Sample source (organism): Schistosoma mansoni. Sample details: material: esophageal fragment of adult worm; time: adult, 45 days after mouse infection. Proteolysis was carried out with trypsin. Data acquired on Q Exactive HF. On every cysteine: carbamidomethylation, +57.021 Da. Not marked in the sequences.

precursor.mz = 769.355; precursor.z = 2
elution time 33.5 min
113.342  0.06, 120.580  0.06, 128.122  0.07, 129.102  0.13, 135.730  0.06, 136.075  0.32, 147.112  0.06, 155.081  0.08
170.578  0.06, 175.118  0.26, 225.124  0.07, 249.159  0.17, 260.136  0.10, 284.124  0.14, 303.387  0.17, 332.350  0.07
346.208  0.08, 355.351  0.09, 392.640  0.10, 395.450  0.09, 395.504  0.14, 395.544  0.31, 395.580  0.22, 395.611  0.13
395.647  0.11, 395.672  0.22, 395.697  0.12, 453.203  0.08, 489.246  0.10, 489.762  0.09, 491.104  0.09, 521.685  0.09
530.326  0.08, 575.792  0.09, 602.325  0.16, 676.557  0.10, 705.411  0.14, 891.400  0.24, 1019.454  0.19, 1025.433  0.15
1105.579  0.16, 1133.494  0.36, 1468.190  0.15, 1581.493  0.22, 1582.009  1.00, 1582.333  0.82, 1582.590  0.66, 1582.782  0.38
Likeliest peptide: YLQNQCELANER, 0.99
Modified residues: only the fixed ones
Chemical formula: C63H100N20O23S
Intensity explained: 20%
Cleavages seen: 6 of 11
Protein: Large ribosomal subunit protein bL28m (G4VER2)
Species: Schistosoma mansoni
Neutral mass: 1536.695 Da
Order not shown by the fragments: Y1-Q3, C6-E7, A9-E11
Assigned peaks: [(1133.494, "y(9)"), (136.075, "Y immonium"), (175.118, "y(1)"), (891.400, "y(7)"), (1019.454, "y(8)"), (249.159, "a(2)"), (602.325, "y(5)"), (489.246, "y(4)")]